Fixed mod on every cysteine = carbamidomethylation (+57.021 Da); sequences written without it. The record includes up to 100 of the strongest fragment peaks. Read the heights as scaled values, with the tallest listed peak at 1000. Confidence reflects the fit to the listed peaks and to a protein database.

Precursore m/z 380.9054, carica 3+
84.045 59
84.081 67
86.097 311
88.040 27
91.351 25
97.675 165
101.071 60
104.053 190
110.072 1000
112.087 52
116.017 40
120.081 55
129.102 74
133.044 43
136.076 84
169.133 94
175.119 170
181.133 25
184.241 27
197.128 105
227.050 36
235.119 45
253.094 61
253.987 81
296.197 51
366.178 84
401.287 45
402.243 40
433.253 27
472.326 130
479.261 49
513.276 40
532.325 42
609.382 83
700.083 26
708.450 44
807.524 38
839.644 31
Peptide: HPVVVHALLR - 99%
PTMs: none | Chemical formula: C53H89N17O11 | Monoisotopic mass: 1139.6927 Da | Explained intensity: 62% | Bonds covered: 7 of 9 | Taxon: Leishmania tarentolae | Neutral mass: 1139.694 Da | Residues the ladder does not order: H1-P2
What each peak is: imm. L/I at 86.097 | imm. H at 110.072 | imm. R-NH3 at 112.087 | internal PV-CO at 169.133 | y1 at 175.119 | internal PV at 197.128 | b2 at 235.119 | internal PVV at 296.197 | y3 at 401.287 | b4 at 433.253 | y4 at 472.326 | b5 at 532.325 | y5 at 609.382 | y6 at 708.450 | y7 at 807.524

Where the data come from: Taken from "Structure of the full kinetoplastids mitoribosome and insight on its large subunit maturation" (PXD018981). Species in the dataset: Leishmania tarentolae and Trypanosoma cruzi cruzi. Digest: trypsin. Precursors were fragmented using HCD; instrument: Q Exactive.